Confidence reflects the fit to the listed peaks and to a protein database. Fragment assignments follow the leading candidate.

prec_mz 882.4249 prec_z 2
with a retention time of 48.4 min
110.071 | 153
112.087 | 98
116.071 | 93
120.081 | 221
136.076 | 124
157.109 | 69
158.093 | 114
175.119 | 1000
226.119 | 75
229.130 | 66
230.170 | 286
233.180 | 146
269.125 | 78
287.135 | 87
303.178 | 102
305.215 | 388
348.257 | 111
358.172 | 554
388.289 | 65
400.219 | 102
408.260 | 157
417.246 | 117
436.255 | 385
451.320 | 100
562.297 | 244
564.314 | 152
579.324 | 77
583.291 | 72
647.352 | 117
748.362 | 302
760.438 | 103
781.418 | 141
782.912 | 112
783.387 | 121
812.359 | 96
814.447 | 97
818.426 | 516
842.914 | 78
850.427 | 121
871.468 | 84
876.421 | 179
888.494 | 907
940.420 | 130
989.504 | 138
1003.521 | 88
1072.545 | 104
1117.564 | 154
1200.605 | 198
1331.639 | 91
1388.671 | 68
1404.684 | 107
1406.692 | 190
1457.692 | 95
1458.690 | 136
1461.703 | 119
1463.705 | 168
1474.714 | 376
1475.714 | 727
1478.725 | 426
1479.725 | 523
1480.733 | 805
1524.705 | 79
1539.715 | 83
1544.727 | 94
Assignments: 175.119 y1, 417.246 y3, 564.314 y4, 436.255 b1, 583.291 b2, 812.359 b4, 940.420 b5, 157.109 y1-H2O, 158.093 y1-NH3, 287.135 y2-NH3, 400.219 y3-NH3, 647.352 y5-CH4SO, 760.438 y6-CH4SO, 888.494 y7-CH4SO, 1003.521 y8-CH4SO, 1117.564 y9-CH4SO, 748.362 b4-CH4SO, 876.421 b5-CH4SO, 989.504 b6-CH4SO, 408.260 a1, 850.427 precursor-CH4SO^2, 112.087 Imm-R-NH3, 120.081 Imm-F, 305.215 cleaved tag
First choice: [TMTpro]-MM[Oxidation]NDQLM[Oxidation]FLER
Posterior probability: 98%
PTMs: a TMTpro tag on the N-terminus, oxidation on M2 and oxidation on M7
Monoisotopic mass: 1762.8377 Da
Error: -1.4 ppm
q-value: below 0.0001
Measured neutral mass: 1762.835 Da
Residues the ladder does not order: N3-D4, L6-M7, L9-E10

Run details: The sample analysed here came from Homo sapiens. Recorded for this sample: strain: LNCaP; material: nuclear lysate. Proteins were subjected to digestion with trypsin. MS2 spectra: HCD, acquired on Orbitrap Exploris 480.